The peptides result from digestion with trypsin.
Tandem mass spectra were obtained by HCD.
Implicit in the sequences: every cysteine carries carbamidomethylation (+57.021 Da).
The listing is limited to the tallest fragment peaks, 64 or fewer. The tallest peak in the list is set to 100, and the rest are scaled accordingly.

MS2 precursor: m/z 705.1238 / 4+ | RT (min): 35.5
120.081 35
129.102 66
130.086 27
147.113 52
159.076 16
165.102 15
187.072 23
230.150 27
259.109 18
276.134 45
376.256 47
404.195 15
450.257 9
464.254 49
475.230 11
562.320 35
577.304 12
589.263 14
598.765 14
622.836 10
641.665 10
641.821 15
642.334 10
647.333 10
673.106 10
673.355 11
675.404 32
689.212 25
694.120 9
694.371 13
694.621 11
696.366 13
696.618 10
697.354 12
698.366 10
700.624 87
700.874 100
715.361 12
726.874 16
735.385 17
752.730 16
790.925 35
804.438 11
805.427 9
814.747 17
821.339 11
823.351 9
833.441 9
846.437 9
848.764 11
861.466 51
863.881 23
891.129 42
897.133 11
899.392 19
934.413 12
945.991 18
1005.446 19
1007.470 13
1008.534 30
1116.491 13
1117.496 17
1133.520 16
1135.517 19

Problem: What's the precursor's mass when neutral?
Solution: Mass (neutral) 2816.466 Da, computed as (m/z − 1.00728) × 4.

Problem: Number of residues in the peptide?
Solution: It contains 25 residues.

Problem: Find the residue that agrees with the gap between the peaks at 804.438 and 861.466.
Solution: The match is glycine (G): gap 57.028, residue mass 57.021.

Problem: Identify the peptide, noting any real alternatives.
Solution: LSEVGRREPEELGKTQFGEIGETKK
Confidence in the match: 99%

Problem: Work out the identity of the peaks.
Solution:
120.08 imm F
129.10 y1-H2O
130.09 y1-NH3
147.11 y1
159.08 GE-CO internal
187.07 GE internal
230.15 KT internal
276.13 QF internal
376.26 y3
464.25 b8²⁺
562.32 y5
577.30 b10²⁺
622.84 y22⁴⁺
641.82 b11²⁺
675.40 y6
698.37 b12²⁺
700.62 parent-H2O⁴⁺
700.87 parent-NH3⁴⁺
726.87 b13²⁺
752.73 b20³⁺
790.93 b14²⁺
804.44 y7
814.75 b22³⁺
861.47 y8
891.13 b24³⁺
945.99 y17²⁺
1008.53 y9